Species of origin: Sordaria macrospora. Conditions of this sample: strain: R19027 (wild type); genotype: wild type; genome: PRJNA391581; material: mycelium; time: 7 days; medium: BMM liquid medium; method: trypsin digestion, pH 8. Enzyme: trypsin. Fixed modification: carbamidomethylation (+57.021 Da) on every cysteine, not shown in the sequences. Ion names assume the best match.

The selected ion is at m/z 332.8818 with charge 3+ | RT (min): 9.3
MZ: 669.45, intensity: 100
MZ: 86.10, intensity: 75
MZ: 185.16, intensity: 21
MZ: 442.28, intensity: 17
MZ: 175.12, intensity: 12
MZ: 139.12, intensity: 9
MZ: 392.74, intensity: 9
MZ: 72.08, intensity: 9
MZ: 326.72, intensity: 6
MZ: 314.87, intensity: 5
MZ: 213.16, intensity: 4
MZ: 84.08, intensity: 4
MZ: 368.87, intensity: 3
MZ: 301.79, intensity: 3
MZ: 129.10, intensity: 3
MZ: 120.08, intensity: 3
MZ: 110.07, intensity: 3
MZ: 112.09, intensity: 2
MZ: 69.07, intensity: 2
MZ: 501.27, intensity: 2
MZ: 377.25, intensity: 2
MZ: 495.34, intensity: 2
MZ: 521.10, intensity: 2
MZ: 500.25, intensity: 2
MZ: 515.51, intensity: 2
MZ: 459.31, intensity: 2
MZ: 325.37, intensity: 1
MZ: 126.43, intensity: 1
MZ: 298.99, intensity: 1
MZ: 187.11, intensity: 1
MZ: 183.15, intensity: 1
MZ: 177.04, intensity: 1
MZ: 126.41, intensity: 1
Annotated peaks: 175.12 y1 +R; 459.31 y3 +KR; 669.45 y5 +PL; 392.74 y6^2 +D; 442.28 y7^2 +V; 213.16 b2 +IV; 326.72 y5-NH3^2; 185.16 a2; 495.34 int(PLKR); 72.08 imm. V; 84.08 imm. K-NH3; 86.10 imm. L/I; 112.09 imm. R-NH3
Match: IVDPLKRR
Chance of being right: 99%
Other candidates: none
Chemical formula: C44H81N15O11
Monoisotopic mass: 995.6240 Da
Bonds covered: 5 of 7
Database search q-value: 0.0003
Source protein: assimilatory sulfite reductase (NADPH) (SMACR_00661, A0A8S8ZWQ2)
Location: 805-812
Neutral mass: 995.624 Da
Stretches of unproven order: P4-L5, K6-R7